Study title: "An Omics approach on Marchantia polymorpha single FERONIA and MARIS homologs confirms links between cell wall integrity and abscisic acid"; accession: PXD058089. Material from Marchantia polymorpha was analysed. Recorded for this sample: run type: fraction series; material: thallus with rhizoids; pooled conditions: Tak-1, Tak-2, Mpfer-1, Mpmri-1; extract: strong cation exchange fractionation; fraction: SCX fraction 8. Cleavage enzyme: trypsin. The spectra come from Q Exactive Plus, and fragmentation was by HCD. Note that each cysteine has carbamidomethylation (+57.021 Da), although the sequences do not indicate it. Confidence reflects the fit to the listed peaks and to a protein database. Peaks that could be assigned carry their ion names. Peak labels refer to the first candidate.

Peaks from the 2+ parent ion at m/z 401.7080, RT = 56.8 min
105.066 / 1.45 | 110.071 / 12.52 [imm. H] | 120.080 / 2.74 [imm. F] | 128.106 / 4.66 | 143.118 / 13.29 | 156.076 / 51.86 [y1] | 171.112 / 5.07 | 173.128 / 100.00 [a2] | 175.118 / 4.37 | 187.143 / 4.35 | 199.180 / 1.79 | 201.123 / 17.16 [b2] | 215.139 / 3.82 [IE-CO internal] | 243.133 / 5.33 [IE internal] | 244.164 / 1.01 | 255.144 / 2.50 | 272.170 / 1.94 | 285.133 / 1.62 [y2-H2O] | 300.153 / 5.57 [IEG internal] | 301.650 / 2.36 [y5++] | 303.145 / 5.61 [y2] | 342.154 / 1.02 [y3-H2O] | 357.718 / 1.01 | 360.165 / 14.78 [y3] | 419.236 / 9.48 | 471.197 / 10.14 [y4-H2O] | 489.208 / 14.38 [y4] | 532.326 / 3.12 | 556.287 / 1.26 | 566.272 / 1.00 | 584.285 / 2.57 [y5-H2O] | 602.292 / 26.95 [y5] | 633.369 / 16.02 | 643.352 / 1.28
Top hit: SIIEGFH
Match confidence: 99%
Mods: none
Precursor mass error: -0.8 ppm
Bond coverage: 5 of 6
Protein: shikimate dehydrogenase (NADP(+)) (Mp_6g14360, A0AAF6BRY5)
Location: 507-513
Neutral mass: 801.401 Da